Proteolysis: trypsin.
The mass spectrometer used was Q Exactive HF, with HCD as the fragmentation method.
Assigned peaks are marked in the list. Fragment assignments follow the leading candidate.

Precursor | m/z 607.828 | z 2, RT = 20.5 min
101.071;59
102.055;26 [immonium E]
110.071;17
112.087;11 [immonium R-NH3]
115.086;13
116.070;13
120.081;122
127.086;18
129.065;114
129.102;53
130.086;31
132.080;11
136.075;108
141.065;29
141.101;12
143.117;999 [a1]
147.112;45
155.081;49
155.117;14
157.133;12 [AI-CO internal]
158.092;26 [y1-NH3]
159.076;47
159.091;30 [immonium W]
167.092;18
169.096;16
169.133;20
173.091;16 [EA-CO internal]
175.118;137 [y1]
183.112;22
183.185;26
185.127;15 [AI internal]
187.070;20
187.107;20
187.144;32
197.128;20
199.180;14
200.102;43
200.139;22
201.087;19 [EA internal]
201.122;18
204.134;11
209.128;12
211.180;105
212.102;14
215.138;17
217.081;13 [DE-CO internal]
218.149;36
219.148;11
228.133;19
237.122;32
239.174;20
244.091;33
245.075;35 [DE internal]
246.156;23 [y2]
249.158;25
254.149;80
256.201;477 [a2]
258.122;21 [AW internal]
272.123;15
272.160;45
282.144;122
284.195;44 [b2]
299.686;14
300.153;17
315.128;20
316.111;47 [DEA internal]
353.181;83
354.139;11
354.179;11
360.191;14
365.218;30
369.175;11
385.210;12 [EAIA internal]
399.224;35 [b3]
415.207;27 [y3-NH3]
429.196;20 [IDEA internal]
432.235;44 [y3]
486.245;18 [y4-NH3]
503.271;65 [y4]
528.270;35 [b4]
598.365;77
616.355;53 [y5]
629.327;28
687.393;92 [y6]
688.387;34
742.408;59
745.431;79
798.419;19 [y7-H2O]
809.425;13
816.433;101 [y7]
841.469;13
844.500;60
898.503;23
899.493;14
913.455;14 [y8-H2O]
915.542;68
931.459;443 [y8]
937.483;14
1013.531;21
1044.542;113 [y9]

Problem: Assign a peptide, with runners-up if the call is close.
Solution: [+57.0215]-LIDEAIAWAR - 0.85; alternatively none of these - 0.15